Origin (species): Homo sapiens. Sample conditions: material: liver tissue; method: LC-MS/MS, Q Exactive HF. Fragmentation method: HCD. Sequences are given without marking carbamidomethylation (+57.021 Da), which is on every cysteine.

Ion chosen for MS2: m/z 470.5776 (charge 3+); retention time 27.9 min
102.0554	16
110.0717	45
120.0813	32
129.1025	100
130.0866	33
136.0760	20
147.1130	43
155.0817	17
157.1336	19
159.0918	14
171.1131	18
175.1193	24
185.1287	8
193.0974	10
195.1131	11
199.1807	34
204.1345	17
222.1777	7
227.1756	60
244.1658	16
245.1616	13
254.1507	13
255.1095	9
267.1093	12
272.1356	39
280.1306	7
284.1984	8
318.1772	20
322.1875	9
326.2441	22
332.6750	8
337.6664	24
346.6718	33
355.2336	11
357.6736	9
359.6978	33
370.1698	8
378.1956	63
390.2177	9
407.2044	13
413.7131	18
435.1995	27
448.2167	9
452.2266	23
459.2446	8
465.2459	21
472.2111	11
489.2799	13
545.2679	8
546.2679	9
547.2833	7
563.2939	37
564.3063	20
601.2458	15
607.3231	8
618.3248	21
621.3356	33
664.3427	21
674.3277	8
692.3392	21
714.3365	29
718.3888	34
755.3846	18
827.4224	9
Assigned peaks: 147.1130 y1; 204.1345 y2; 318.1772 y3; 465.2459 y4; 621.3356 y6; 718.3888 y7; 359.6978 y7^2+; 272.1356 b2; 435.1995 b3; 563.2939 b4; 692.3392 b5; 346.6718 b5^2+; 129.1025 y1-18; 130.0866 y1-17; 448.2167 y4-17; 547.2833 y5-17; 255.1095 b2-17; 546.2679 b4-17; 674.3277 b5-18; 337.6664 b5-18^2+; 407.2044 a3; 664.3427 a5; 155.0817 internal-PG; 254.1507 internal-PGV; 102.0554 imm. E; 120.0813 imm. F; 136.0760 imm. Y
Proposed sequence: RDYKEPGVFNGK [very strong]
Modifications: none | Error: +0.7 ppm | Cleavages seen: 9 of 11 | Organism: Homo sapiens